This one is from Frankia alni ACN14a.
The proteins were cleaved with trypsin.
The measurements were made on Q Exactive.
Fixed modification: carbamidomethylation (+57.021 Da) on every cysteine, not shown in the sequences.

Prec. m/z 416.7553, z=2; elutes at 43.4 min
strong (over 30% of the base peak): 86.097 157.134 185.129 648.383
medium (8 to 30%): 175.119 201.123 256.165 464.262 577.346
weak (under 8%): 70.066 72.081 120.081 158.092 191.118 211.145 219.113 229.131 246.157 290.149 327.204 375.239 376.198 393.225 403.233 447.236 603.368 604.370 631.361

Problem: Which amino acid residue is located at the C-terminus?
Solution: Arginine, R.

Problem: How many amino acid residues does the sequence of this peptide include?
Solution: A total of 8 residues.

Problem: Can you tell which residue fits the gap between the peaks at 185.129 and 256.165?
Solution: Taking the difference yields 71.036, in agreement with alanine (A), residue mass 71.037.

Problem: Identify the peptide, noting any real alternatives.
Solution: AIALAFAR - 99%

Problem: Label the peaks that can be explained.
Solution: 175.119 y1, 246.157 y2, 393.225 y3, 464.262 y4, 577.346 y5, 648.383 y6, 185.129 b2, 256.165 b3, 158.092 y1-NH3, 229.131 y2-NH3, 376.198 y3-NH3, 447.236 y4-NH3, 631.361 y6-NH3, 157.134 a2, 191.118 int(AF-CO), 219.113 int(AF), 290.149 int(AFA), 403.233 int(ALAF), 86.097 immonium L/I, 120.081 immonium F

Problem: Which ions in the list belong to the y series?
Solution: y1, y2, y3, y4, y5 and y6.